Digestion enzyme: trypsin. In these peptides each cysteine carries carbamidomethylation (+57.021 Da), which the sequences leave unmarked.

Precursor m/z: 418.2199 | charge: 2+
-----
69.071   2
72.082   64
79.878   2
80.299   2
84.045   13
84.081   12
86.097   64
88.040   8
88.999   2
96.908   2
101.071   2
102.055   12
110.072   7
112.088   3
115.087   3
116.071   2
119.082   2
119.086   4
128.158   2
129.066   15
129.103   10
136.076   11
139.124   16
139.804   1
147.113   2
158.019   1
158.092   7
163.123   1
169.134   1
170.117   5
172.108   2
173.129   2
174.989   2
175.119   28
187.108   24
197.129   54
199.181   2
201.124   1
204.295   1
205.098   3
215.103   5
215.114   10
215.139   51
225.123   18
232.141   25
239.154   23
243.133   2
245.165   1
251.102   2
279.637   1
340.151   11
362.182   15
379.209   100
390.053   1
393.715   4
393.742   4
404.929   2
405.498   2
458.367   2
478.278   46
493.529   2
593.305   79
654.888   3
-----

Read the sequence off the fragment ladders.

From precursor m/z 418.2199 and charge 2+, the neutral mass comes to 834.425 Da.

From a start of water plus a proton (19.018), the y ions read from the C-terminal end:
y1 175.119: +156.101 = R
y2 232.141: +57.022 = G
y3 379.209: +147.068 = F
y4 478.278: +99.069 = V
y5 593.305: +115.027 = D
Gap between the last y ion and the whole peptide (MH+): 242.13 = a gap, perhaps E + L/I, or K + N

These singly charged ions give only part of the sequence: [gap 242.13]DVFGR.

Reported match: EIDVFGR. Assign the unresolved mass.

Gap 242.13 -> EI (242.127)
Peptide mass: 834.424 Da (calculated).

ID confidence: secure, 99%
Fragment matches: imm(V) 72.082 | imm(E-H2O) 84.045 | imm(L/I) 86.097 | imm(D) 88.040 | a1 102.055 | imm(R-NH3) 112.088 | y1-NH3 158.092 | y1 175.119 | int. DV-CO 187.108 | int. FG 205.098 | int. DV 215.103 | y2-NH3 215.114 | a2 215.139 | b2-H2O 225.123 | y2 232.141 | b2 243.133 | b3-H2O 340.151 | y3-NH3 362.182 | y3 379.209 | y4 478.278 | y5 593.305